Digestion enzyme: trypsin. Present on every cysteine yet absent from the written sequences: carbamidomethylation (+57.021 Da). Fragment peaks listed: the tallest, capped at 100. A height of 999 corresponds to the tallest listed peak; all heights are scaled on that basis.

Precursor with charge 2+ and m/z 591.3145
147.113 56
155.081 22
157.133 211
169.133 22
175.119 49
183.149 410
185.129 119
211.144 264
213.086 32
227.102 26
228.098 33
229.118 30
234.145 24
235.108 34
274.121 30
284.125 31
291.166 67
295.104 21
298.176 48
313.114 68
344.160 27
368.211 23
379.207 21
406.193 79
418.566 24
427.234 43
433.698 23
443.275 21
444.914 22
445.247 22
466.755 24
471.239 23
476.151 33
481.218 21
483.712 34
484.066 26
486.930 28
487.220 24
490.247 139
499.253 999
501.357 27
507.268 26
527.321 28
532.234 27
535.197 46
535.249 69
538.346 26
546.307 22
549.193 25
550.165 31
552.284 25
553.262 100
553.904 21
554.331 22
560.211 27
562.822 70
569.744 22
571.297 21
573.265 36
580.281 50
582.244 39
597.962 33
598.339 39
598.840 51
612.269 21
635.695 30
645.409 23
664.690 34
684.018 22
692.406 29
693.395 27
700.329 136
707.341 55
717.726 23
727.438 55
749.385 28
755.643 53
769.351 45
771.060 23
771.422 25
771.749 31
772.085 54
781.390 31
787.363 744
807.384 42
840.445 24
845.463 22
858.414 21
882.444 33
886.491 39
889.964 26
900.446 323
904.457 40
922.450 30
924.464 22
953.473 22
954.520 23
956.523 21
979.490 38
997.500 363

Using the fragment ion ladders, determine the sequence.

The neutral mass is 1180.614 Da for the 2+ precursor at m/z 591.3145.

y series, C-terminal end first, starting from the mass of water plus a proton (19.018):
y1 147.113: +128.095 = K
y2 234.145: +87.032 = S
y3 291.166: +57.021 = G
y4 406.193: +115.027 = possibly D
y5 553.262: +147.069 = F
y6 700.329: +147.067 = F
y7 787.363: +87.034 = S
y8 900.446: +113.083 = L/I
y9 997.500: +97.054 = P
From the final y ion to the whole peptide (MH+): 184.12 = a gap that may be A + L/I (this step gives no order)

The steps fix [184.12 Da]PLSFF[115.027 Da]GSK, where a mass stands for residues that they leave open. Leu and Ile weigh the same, so both are written L.

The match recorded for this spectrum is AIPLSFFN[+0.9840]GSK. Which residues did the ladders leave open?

Gap 184.12 -> AI (184.121)
Gap 115.027 -> N[+0.9840] (115.027)
Peptide mass: 1180.613 Da (calculated).

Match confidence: confident, 99%
Assigned peaks:
499.253  y9++
787.363  y7
183.149  internal IP-CO
997.500  y9
900.446  y8
211.144  internal IP
157.133  a2
490.247  y9-H2O++
700.329  y6
185.129  b2
553.262  y5
406.193  y4
535.249  y5-H2O
291.166  y3
147.113  y1
707.341  internal PLSFFN[+0.9840]
298.176  internal PLS
769.351  y7-H2O
979.490  y9-H2O
235.108  internal SF
882.444  y8-H2O
234.145  y2
445.247  internal PLSF